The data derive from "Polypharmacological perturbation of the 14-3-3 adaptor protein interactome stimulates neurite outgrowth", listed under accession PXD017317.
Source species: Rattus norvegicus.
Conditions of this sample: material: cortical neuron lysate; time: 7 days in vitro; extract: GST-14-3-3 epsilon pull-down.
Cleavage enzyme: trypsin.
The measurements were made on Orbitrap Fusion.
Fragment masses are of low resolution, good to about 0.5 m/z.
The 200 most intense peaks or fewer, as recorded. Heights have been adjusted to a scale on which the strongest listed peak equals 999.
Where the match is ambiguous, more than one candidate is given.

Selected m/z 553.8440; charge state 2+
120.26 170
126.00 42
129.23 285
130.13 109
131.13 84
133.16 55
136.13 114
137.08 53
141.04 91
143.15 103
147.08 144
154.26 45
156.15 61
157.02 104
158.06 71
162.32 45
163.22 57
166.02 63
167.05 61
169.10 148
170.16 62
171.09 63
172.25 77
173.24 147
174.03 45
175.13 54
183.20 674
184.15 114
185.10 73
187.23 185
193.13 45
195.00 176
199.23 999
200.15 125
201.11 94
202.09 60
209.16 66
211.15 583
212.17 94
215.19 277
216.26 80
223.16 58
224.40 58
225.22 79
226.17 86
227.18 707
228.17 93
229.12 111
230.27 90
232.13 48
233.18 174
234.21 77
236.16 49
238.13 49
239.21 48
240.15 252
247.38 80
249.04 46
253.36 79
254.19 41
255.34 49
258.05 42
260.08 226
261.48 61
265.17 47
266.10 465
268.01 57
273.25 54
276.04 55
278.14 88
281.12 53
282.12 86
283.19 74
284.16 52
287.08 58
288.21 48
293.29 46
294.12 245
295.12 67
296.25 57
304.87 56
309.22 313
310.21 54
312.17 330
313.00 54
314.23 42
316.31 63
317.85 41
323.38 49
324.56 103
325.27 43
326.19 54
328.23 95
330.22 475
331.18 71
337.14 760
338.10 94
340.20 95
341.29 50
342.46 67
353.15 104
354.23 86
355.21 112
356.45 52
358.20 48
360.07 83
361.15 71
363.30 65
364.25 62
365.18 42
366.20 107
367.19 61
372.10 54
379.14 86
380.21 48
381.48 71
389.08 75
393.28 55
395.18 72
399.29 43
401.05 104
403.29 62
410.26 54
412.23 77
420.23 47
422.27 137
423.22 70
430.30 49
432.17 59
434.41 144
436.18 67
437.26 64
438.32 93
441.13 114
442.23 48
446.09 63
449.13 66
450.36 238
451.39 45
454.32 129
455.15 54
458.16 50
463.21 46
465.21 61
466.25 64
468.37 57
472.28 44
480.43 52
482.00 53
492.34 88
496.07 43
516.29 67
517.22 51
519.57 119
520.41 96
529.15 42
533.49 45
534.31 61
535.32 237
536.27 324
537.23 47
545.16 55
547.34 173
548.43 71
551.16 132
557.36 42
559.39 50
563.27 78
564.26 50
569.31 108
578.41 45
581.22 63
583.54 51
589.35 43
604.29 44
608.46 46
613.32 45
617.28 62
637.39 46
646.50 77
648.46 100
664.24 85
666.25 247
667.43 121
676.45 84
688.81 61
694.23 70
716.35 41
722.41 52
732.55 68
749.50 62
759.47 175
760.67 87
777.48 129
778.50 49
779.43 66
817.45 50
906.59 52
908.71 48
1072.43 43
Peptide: LILTPPAAPLT [0.99]
Mods: none | Theoretical neutral mass: 1105.6747 Da | Error: -1.1 ppm | Backbone bonds with an ion: 7 of 10 | Protein: Hormone-sensitive lipase (Lipe, P15304) | Measured neutral mass: 1105.673 Da
Peak assignments: y2 at 233.18; y3 at 330.22; y5 at 472.28; y6 at 569.31; y7 at 666.25; b2 at 227.18; b3 at 340.20; b8 at 777.48; y2-H2O at 215.19; y5-H2O at 454.32; b2-H2O at 209.16; b8-H2O at 759.47; a2 at 199.23; a3 or y3-H2O at 312.17; y5-H2O M+1 at 455.15; y7 M+1 at 667.43; b8-H2O M+1 at 760.67; b8 M+1 at 778.50